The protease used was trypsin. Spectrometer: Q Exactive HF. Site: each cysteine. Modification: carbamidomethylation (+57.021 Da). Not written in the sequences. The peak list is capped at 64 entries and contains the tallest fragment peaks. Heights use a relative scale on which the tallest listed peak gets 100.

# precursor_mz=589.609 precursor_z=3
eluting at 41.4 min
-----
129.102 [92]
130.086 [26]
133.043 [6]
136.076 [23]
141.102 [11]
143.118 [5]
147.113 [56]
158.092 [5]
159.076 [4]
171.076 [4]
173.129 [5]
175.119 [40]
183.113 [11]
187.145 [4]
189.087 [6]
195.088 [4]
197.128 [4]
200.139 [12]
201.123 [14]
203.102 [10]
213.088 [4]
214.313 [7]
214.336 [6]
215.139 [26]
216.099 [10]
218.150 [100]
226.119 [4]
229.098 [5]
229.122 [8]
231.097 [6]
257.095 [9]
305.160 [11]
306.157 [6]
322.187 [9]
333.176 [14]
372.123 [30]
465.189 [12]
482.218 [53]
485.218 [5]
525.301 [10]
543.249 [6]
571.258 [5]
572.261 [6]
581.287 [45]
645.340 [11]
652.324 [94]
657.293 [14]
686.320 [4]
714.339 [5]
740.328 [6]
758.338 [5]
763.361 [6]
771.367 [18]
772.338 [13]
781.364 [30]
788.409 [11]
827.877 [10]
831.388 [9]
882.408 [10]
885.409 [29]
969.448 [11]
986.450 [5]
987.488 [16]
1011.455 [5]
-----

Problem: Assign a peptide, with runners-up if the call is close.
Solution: LDEREAGNTEAVCFR
Estimated confidence: confident, 99%
Could also be: none

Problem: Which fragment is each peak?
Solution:
652.324 → y5+
482.218 → y3+
581.287 → y4+
175.119 → y1+
781.364 → y6+
885.409 → b8+
771.367 → b7+
201.123 → a2+
465.189 → y3-NH3+
305.160 → y2-NH3+
882.408 → y7+
322.187 → y2+
229.122 → b2+
763.361 → y6-H2O+
133.043 → imm C(cam)
158.092 → y1-NH3+
714.339 → b6+
986.450 → b9+
485.218 → b9-NH3++

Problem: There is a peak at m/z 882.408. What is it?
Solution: The signal at m/z 882.408 is annotated y7+: the last 7 residues (TEAVCFR), charge 1+.